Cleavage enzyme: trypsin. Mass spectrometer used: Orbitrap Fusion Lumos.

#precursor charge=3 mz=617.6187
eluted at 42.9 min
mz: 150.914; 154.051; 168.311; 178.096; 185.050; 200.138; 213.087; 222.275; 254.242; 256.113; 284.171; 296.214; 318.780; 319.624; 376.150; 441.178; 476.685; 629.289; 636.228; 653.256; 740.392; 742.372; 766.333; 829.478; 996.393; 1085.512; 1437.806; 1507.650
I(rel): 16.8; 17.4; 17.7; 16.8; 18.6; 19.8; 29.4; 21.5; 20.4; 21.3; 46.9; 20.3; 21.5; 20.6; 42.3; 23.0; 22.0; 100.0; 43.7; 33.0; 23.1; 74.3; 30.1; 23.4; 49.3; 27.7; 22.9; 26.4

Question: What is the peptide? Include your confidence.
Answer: PDYYNLDDLLTDEHK - 99%

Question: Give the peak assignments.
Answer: 213.087 [b2+]; 256.113 [y4-NH3++]; 284.171 [y2+]; 376.150 [b3+]; 441.178 [int(YYN)]; 629.289 [y5+]; 636.228 [b5-NH3+]; 653.256 [b5+]; 742.372 [y6+]; 766.333 [b6+]; 996.393 [b8+]; 1085.512 [y9+]